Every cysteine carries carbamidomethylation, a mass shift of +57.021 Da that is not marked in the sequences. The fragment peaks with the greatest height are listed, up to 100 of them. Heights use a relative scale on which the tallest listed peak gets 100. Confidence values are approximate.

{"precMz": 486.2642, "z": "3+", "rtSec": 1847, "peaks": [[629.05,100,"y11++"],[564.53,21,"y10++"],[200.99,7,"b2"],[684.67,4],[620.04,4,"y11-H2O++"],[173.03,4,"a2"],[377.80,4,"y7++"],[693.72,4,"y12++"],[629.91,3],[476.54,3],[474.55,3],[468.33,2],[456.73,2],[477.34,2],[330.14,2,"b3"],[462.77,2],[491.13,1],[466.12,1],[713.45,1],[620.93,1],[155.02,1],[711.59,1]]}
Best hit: AEEFPEARVPAIK (99%)
Modified residues: none
Molecular formula: C66H105N17O20
Mass error: -1.0 ppm
Bond coverage: 4 of 12
From protein: Probable chaperone CsaA (csaA, P37584)
Location: 20-32
Protein's organism: Bacillus subtilis
Neutral mass: 1455.771 Da
Residues the ladder does not order: F4-E6, A7-K13

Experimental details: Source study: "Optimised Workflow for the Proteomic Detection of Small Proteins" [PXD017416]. Organism: Bacillus subtilis subsp. subtilis str. 168. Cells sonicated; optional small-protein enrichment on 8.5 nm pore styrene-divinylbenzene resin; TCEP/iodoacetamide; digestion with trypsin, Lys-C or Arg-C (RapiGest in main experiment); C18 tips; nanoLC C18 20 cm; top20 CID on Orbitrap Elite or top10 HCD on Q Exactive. Experimental condition: strain: 168 trp+; material: cells (intracellular proteins); extract: Lys-C digest; method: LTQ Orbitrap Elite, CID. Protease for the digest: trypsin. Dissociation method: CID. Fragment masses are of low resolution, good to about 0.5 m/z.